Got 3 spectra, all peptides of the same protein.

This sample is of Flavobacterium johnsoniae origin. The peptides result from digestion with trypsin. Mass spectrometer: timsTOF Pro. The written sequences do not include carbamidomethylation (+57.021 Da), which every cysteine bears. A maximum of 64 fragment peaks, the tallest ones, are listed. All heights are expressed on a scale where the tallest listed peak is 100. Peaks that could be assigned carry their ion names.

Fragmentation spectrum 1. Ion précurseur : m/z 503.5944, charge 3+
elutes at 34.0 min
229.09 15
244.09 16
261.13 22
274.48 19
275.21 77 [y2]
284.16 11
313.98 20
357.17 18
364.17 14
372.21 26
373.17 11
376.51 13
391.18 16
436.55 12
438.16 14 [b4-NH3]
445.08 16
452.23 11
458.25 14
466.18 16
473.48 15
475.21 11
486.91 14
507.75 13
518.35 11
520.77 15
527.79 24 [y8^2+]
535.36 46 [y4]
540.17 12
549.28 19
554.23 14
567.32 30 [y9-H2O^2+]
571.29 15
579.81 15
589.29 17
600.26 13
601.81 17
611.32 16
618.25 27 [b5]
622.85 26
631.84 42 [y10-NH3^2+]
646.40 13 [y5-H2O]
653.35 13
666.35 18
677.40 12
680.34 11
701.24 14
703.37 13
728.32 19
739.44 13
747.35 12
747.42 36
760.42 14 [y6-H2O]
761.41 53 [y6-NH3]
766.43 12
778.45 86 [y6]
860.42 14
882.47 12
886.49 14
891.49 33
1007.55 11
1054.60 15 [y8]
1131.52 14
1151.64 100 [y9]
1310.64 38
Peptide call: NDQPYINEFLKK, 98%

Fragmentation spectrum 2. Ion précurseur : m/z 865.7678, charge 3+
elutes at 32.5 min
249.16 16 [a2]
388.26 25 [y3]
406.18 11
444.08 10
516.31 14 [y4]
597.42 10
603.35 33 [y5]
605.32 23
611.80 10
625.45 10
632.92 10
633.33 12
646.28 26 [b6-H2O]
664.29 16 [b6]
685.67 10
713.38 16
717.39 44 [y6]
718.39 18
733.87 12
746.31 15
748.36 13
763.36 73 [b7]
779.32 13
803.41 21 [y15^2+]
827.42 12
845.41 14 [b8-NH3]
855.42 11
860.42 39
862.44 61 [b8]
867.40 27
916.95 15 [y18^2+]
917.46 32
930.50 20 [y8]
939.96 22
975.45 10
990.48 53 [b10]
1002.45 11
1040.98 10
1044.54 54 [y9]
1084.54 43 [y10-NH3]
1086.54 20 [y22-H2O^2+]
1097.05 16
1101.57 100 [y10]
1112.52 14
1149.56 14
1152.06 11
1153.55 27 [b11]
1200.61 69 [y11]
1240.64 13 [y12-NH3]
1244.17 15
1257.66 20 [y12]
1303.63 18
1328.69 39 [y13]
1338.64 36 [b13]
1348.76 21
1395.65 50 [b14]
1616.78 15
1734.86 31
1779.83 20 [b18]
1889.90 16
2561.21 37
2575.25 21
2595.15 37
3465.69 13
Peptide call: IYEGSNVVGAYNAGVGNNVNSQIQK, 99%

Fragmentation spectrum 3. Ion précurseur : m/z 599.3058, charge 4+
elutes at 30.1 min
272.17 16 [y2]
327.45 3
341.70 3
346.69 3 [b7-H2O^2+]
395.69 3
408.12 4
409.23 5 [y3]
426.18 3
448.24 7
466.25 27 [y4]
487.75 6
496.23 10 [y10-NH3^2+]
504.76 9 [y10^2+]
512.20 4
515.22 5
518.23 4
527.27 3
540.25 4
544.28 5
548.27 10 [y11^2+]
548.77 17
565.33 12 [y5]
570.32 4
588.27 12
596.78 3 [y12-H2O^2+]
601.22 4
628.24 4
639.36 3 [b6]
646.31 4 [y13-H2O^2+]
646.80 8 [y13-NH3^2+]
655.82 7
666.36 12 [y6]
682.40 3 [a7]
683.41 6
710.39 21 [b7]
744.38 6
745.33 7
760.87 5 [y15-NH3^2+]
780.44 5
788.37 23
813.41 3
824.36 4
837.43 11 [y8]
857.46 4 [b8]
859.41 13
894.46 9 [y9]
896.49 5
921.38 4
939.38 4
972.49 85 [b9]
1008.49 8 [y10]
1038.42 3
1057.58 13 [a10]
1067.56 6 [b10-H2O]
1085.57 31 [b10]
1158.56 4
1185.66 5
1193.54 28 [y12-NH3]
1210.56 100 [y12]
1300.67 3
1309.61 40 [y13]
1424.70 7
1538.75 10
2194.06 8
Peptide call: LANRPSAFDLVDSNGGNTVGHPR, 99%

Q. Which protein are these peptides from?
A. TonB-linked outer membrane protein, SusC/RagA family (SAMN05444388_11091, A0A1M5SQC9).

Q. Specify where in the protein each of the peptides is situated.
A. NDQPYINEFLKK (449-460), IYEGSNVVGAYNAGVGNNVNSQIQK (648-672), LANRPSAFDLVDSNGGNTVGHPR (991-1013).

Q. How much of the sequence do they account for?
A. Coverage 5% (60/1237 residues).